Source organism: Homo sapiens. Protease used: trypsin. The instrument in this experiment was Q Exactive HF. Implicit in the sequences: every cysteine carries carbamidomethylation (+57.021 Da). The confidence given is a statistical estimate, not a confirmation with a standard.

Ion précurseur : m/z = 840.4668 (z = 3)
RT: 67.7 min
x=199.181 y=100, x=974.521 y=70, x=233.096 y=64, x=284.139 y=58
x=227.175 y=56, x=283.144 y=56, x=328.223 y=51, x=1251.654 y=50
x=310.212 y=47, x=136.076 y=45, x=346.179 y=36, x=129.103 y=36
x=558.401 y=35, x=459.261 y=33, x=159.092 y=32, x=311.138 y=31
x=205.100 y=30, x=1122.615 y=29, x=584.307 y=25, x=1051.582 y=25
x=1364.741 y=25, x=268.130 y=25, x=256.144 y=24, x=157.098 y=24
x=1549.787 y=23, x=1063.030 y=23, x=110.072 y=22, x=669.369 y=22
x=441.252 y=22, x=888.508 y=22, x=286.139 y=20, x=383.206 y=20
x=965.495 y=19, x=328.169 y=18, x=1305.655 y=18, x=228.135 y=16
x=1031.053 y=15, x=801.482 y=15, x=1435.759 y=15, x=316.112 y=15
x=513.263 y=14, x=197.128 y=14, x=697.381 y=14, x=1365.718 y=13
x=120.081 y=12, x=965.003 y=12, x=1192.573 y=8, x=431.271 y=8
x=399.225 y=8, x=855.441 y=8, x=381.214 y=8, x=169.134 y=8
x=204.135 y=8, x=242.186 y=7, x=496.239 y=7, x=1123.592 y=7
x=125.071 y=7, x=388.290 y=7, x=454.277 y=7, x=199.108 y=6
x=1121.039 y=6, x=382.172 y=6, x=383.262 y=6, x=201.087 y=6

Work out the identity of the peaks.
129.10 y1-H2O, 136.08 imm. Y, 199.11 PT internal, 199.18 a2, 201.09 EA internal, 205.10 TM-CO internal, 227.18 b2, 228.14 IN internal, 233.10 TM internal, 242.19 LK internal, 268.13 PTS-H2O internal, 286.14 PTS internal, 310.21 b3-H2O, 328.17 ITM-H2O internal, 328.22 b3, 346.18 ITM internal, 388.29 y3, 399.23 LPTS internal, 431.27 a4, 441.25 b4-H2O, 459.26 b4, 513.26 PTSIN internal, 558.40 y5, 584.31 PTSINA internal, 801.48 y8, 888.51 y9, 974.52 y19 2+, 1031.05 y20 2+, 1051.58 y10, 1122.62 y11, 1251.65 y12, 1364.74 y13, 1435.76 y14

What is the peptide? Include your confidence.
IITMLPTSINAIEAYSGAN[+0.9840]GILKK 0.95

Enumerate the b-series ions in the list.
b2, b3 and b4.

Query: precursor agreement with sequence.
Compared with the calculated m/z (840.4645), the error amounts to +2.7 ppm.

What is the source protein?
3-hydroxyisobutyrate dehydrogenase, mitochondrial (HIBADH, P31937), residues 99 to 122.